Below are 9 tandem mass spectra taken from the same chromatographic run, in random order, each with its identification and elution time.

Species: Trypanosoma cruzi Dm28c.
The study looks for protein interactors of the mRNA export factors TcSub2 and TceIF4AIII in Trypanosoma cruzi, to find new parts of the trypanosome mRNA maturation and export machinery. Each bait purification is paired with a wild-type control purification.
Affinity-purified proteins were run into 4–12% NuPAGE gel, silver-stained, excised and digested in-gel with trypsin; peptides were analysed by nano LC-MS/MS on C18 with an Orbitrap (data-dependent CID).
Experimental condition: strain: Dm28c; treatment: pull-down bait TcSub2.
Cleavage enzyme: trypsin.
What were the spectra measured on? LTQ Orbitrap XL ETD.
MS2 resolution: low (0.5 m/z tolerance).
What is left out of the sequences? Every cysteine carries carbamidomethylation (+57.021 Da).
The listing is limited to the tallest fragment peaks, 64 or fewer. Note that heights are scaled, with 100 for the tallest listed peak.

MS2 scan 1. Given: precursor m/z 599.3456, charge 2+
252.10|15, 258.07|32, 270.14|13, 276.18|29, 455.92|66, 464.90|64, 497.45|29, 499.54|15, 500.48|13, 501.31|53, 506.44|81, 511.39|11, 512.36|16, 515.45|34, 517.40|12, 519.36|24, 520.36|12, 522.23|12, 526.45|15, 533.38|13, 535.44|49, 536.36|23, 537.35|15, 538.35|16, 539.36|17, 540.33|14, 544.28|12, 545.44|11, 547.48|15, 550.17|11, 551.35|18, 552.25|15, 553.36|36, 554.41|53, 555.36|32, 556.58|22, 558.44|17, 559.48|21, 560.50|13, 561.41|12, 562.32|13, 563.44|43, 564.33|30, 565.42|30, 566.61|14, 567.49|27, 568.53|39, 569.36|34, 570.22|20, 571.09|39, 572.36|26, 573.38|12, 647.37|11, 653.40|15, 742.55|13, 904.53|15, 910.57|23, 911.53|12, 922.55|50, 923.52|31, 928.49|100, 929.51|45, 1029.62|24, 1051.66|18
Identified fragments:
- b3-H2O, 252.10
- b3, 270.14
- y2, 276.18
- y8^2, 464.90
- y9^2, 515.45
- y4, 519.36
- b6-H2O, 533.38
- b6, 551.35
- y5, 647.37
- b9-H2O, 904.53
- y8-H2O, 910.57
- y8-H2O+i, 911.53
- b9, 922.55
- b9+i, 923.52
- y8, 928.49
- y8+i, 929.51
- y9, 1029.62
- b10, 1051.66
Hits:
  APTPALKKDEK (99%)
Retention time: 21.1 min

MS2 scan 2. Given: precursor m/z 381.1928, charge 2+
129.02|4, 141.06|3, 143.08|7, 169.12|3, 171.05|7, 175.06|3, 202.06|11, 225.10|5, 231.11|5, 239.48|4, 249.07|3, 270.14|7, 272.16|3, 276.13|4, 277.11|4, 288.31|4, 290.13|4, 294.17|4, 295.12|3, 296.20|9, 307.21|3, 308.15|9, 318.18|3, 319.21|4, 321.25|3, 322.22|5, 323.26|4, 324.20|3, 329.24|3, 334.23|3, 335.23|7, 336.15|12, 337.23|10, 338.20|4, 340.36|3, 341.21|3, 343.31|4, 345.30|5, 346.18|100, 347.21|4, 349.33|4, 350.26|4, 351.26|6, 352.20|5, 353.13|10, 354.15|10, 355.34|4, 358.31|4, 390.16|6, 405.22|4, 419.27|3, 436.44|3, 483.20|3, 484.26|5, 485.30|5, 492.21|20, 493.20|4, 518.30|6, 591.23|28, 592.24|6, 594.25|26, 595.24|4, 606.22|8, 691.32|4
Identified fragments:
- a2, 143.08
- b2, 171.05
- y1, 175.06
- b3, 270.14
- y2, 290.13
- y5^2, 296.20
- y6^2, 353.13
- y3, 405.22
- y4, 492.21
- y4+i, 493.20
- y5, 591.23
- y5+i, 592.24
Hits:
  GIVSDDR (99%)
Retention time: 25.9 min

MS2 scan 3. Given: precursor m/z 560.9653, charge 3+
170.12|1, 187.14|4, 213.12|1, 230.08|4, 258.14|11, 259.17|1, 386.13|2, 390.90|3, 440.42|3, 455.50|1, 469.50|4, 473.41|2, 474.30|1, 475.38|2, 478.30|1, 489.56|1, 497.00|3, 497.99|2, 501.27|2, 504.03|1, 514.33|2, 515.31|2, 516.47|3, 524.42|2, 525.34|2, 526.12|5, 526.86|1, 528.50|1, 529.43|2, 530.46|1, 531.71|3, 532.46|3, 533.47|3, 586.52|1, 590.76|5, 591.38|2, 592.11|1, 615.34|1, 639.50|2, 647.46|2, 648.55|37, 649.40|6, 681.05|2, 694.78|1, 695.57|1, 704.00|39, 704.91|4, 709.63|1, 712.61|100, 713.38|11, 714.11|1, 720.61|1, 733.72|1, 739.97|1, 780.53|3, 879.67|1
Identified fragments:
- a2, 230.08
- b2, 258.14
- b3, 386.13
- y7^2, 390.90
- y8^2, 440.42
- y4, 473.41
- y4+i, 474.30
- y9^2, 497.00
- y12^2, 648.55
- y13^2, 712.61
- y7, 780.53
Hits:
  AWQDSTLVGHIANLR (98%)
Retention time: 53.1 min

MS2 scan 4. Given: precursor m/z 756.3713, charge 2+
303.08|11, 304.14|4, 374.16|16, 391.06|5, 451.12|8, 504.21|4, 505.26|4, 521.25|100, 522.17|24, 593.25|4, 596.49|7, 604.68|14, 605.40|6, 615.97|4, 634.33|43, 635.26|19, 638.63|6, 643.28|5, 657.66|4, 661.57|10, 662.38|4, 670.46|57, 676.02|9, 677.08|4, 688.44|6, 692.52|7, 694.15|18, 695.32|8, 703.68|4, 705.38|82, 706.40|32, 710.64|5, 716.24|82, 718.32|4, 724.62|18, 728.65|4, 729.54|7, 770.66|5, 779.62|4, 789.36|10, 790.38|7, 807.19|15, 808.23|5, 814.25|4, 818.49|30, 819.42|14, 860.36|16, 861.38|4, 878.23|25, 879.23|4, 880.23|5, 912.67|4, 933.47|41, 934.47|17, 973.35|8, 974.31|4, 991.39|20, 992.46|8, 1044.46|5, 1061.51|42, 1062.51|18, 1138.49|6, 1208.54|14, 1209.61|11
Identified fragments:
- y3, 303.08
- y4, 374.16
- b4, 451.12
- y5-NH3, 504.21
- y5, 521.25
- y5+i, 522.17
- y11^2, 604.68
- y6, 634.33
- y6+i, 635.26
- y12^2, 670.46
- b6, 694.15
- b6+i, 695.32
- y7, 705.38
- y7+i, 706.40
- b7-H2O, 789.36
- b7, 807.19
- b7+i, 808.23
- y8, 818.49
- y8+i, 819.42
- b8-H2O, 860.36
- b8, 878.23
- b8+i, 879.23
- y9, 933.47
- y9+i, 934.47
- b9-H2O, 973.35
- b9, 991.39
- b9+i, 992.46
- y10-NH3, 1044.46
- y10, 1061.51
- y10+i, 1062.51
- b10, 1138.49
- y11, 1208.54
- y11+i, 1209.61
Hits:
  TAMM[+15.9949]QDIAIFAGAR (99%)
Retention time: 55.5 min

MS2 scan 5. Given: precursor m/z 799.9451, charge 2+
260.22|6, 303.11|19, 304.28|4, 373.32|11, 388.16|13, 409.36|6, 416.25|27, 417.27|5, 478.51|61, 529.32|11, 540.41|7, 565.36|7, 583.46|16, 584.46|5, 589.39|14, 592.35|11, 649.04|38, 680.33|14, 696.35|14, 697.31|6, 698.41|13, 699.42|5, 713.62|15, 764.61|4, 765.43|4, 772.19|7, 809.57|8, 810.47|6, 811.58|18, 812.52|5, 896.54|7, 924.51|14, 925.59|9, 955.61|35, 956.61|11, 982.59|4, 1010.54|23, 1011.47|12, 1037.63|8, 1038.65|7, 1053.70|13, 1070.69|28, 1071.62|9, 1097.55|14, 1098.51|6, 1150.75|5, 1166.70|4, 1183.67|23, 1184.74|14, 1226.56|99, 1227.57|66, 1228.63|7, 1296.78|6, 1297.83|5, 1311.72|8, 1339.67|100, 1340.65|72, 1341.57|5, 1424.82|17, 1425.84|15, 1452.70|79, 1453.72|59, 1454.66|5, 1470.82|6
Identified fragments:
- y2, 260.22
- b2, 303.11
- y3, 373.32
- a3, 388.16
- b3, 416.25
- b3+i, 417.27
- y8^2, 478.51
- b4, 529.32
- y10-H2O^2, 583.46
- y5, 589.39
- y10^2, 592.35
- y11^2, 649.04
- y12^2, 713.62
- y8, 955.61
- y8+i, 956.61
- a8, 982.59
- b8, 1010.54
- b8+i, 1011.47
- y9, 1070.69
- y9+i, 1071.62
- b9, 1097.55
- b9+i, 1098.51
- y10-NH3, 1166.70
- y10, 1183.67
- y10+i, 1184.74
- b10, 1226.56
- b10+i, 1227.57
- y11, 1296.78
- y11+i, 1297.83
- a11, 1311.72
- b11, 1339.67
- b11+i, 1340.65
- a12, 1424.82
- y12, 1425.84
- b12, 1452.70
- b12+i, 1453.72
Hits:
  [+42.0106]-MEIIDRPLSELIK (98%)
Retention time: 73.1 min

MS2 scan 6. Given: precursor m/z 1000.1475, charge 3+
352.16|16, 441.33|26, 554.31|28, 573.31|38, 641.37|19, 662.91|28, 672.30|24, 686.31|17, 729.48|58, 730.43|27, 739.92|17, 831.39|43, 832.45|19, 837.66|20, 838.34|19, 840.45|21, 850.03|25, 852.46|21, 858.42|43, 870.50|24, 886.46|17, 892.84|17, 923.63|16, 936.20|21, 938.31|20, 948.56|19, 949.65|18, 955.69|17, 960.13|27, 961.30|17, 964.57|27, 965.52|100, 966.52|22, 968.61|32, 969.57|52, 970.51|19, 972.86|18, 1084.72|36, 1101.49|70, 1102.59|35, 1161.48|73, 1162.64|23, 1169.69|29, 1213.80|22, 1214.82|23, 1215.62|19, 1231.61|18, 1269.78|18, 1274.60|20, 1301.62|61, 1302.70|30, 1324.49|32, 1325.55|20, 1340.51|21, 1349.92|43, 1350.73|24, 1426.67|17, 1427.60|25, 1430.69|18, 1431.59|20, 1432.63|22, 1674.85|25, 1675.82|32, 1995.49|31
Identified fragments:
- y5, 573.31
- b11^2, 662.91
- y6, 672.30
- y7, 729.48
- y7+i, 730.43
- b7, 831.39
- b7+i, 832.45
- y15^2, 838.34
- y8-H2O or b14-H2O^2, 840.45
- y8, 858.42
- y16-H2O^2, 886.46
- b15^2, 892.84
- y19^2, 1084.72
- y10, 1101.49
- y10+i, 1102.59
- y21^2, 1169.69
- b21^2, 1213.80
- y23^2, 1269.78
- y12, 1301.62
- y12+i, 1302.70
- b11, 1324.49
- b11+i, 1325.55
- y24^2, 1349.92
- y13, 1430.69
- y25^2, 1431.59
- y15, 1674.85
- y15+i, 1675.82
Hits:
  HYCSLGIYSKDPFESIDQEGVGELVR (99%)
Retention time: 59.0 min

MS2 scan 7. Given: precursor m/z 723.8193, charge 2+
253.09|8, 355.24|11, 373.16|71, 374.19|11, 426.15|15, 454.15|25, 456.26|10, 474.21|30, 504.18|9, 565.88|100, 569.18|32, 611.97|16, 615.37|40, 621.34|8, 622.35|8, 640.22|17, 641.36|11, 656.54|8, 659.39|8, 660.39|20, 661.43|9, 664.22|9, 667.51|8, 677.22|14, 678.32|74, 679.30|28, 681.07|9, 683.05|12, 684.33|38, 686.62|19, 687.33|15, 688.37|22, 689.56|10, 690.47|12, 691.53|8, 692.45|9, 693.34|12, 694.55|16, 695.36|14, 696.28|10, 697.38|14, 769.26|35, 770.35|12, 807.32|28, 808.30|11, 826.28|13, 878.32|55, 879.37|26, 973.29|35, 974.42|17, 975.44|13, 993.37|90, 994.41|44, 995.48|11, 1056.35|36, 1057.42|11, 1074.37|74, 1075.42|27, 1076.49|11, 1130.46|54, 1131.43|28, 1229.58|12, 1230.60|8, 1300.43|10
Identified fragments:
- y3, 373.16
- y3+i, 374.19
- a4, 426.15
- b4, 454.15
- y4, 474.21
- y10^2, 565.88
- b5, 569.18
- y11^2, 615.37
- y5, 621.34
- b6, 640.22
- y6, 678.32
- y6+i, 679.30
- b7, 769.26
- b7+i, 770.35
- y7, 807.32
- b8, 826.28
- y8, 878.32
- y8+i, 879.37
- b9, 973.29
- b9+i, 974.42
- y9, 993.37
- y9+i, 994.41
- b10-H2O, 1056.35
- b10-H2O+i, 1057.42
- b10, 1074.37
- b10+i, 1075.42
- y10, 1130.46
- y10+i, 1131.43
- y11, 1229.58
- y11+i, 1230.60
- b12, 1300.43
Hits:
  GCVHDAEGFTPEK (99%)
Retention time: 30.5 min

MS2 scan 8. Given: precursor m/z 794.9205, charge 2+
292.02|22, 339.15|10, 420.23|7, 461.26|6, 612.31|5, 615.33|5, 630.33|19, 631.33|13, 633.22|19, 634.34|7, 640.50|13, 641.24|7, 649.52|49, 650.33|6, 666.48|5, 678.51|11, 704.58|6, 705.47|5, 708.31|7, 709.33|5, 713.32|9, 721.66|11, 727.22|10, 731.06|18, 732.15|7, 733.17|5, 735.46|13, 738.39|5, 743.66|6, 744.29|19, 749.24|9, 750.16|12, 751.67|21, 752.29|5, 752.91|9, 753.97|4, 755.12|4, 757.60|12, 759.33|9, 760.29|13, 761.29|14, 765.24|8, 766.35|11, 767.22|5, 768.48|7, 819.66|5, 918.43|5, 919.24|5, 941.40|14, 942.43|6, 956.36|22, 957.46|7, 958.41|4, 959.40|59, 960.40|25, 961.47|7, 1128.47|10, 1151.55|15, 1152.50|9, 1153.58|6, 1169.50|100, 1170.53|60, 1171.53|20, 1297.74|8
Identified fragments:
- b2, 292.02
- b3, 420.23
- y4, 461.26
- b5-H2O, 612.31
- y6-H2O, 615.33
- b5, 630.33
- y6, 633.22
- y6+i, 634.34
- y12^2, 649.52
- y13^2, 713.32
- b6, 727.22
- y9-H2O, 941.40
- b8, 956.36
- b8+i, 957.46
- y9, 959.40
- y9+i, 960.40
- b10, 1128.47
- y11-H2O, 1151.55
- y11, 1169.50
- y11+i, 1170.53
- y12, 1297.74
Hits:
  YQKPIPNDGDKVSK (99%)
Retention time: 24.9 min

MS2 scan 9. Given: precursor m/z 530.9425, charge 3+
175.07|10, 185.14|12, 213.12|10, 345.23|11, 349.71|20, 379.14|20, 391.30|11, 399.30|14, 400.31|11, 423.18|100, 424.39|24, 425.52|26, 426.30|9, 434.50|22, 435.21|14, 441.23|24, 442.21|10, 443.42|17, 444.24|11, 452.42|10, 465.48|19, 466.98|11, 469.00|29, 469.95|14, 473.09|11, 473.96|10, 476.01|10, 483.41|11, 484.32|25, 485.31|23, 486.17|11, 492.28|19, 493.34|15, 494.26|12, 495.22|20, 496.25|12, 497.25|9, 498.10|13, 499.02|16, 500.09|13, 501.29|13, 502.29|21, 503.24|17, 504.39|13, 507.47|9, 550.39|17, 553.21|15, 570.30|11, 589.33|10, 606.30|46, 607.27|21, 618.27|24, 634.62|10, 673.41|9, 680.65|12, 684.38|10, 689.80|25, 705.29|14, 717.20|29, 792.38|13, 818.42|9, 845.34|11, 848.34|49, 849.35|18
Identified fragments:
- y1, 175.07
- b5^2, 349.71
- y3, 379.14
- b3-H2O, 423.18
- b3, 441.23
- y4, 492.28
- b9^2, 550.39
- b4, 570.30
- y5, 606.30
- y5+i, 607.27
- b11^2, 680.65
- y6, 705.29
- y7, 792.38
Hits:
  RFHEQTSVNLFGR (99%)
Retention time: 39.6 min